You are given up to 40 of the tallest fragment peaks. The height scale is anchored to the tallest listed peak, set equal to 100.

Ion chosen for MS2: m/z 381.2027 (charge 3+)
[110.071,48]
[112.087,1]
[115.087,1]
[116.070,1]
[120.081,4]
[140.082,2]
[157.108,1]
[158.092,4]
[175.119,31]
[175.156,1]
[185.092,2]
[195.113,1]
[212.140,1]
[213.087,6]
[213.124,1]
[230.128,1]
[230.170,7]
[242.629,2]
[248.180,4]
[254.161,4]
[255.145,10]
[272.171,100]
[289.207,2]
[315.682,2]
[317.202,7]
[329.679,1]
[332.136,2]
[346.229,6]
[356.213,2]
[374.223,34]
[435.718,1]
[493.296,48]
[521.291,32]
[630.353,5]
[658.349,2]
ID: (tmt)-SGFHPDPR (high, 99%)
Backbone bonds with an ion: 6 of 7; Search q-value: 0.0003; Neutral mass: 1140.586 Da
Annotated peaks: 175.119 is y1 +R | 272.171 is y2 +P | 242.629 is y4 2+ +PD | 317.202 is b1 +(tmt)-S | 374.223 is b2 +G | 521.291 is b3 +F | 658.349 is b4 +H | 329.679 is b4 2+ | 435.718 is b6 2+ +PD | 157.108 is y1-H2O | 158.092 is y1-NH3 | 254.161 is y2-H2O | 255.145 is y2-NH3 | 356.213 is b2-H2O | 289.207 is a1 | 346.229 is a2 | 493.296 is a3 | 630.353 is a4 | 185.092 is PD-CO internal | 213.087 is PD internal | 110.071 is Imm-H | 112.087 is Imm-R-NH3 | 120.081 is Imm-F | 230.170 is tag ion

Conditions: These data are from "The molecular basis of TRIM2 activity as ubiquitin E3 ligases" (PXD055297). Organisms in this study: Homo sapiens and Mus musculus. Sample details: method: TMT isobaric labelling, high pH reversed-phase fractionation, nanoLC-MS/MS DDA; fraction: fraction 7. The proteins had been digested by trypsin. The method of fragmentation was HCD.